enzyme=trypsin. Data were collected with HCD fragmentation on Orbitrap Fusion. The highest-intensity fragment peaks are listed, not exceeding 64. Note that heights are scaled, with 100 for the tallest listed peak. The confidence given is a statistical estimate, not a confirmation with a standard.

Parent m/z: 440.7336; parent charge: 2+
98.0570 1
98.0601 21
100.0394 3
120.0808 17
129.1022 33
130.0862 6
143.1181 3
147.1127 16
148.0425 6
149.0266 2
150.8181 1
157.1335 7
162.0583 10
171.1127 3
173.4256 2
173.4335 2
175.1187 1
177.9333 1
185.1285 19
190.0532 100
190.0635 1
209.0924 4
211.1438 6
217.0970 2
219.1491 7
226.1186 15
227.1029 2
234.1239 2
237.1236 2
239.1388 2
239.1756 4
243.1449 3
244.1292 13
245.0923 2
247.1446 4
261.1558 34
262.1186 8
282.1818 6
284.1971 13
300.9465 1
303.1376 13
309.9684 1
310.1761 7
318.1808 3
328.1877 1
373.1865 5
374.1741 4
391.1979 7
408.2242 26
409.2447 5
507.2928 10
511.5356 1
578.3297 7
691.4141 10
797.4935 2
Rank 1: [Acetyl]-M[Oxidation]LAVFNK
Conf.: firm, 99%
Mods: acetylation on the N-terminus and oxidation on M1 | Chemical formula: C40H65N9O11S | Mass error: +0.3 ppm | Intensity explained: 80% | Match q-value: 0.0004 | Neutral mass: 879.453 Da | Stretches of unproven order: none
Fragment matches:
98.0570 1 unknown
98.0601 21 unknown
100.0394 3 unknown
120.0808 17 imm F
129.1022 33 y1-H2O
130.0862 6 y1-NH3
143.1181 3 int. AV-CO
147.1127 16 y1
148.0425 6 unknown
149.0266 2 unknown
150.8181 1 unknown
157.1335 7 int. LA-CO
162.0583 10 a1
171.1127 3 int. AV
173.4256 2 unknown
173.4335 2 unknown
175.1187 1 unknown
177.9333 1 unknown
185.1285 19 int. LA
190.0532 100 b1
190.0635 1 unknown
209.0924 4 unknown
211.1438 6 unknown
217.0970 2 unknown
219.1491 7 int. VF-CO
226.1186 15 unknown
227.1029 2 unknown
234.1239 2 int. FN-CO
237.1236 2 unknown
239.1388 2 b2-CH4SO
239.1756 4 unknown
243.1449 3 y2-H2O
244.1292 13 y2-NH3
245.0923 2 unknown
247.1446 4 int. VF
261.1558 34 y2
262.1186 8 int. FN
282.1818 6 unknown
284.1971 13 int. LAV
300.9465 1 unknown
303.1376 13 b2
309.9684 1 unknown
310.1761 7 b3-CH4SO
318.1808 3 int. AVF
328.1877 1 unknown
373.1865 5 unknown
374.1741 4 b3
391.1979 7 y3-NH3
408.2242 26 y3
409.2447 5 b4-CH4SO
507.2928 10 y4
511.5356 1 unknown
578.3297 7 y5
691.4141 10 y6
797.4935 2 unknown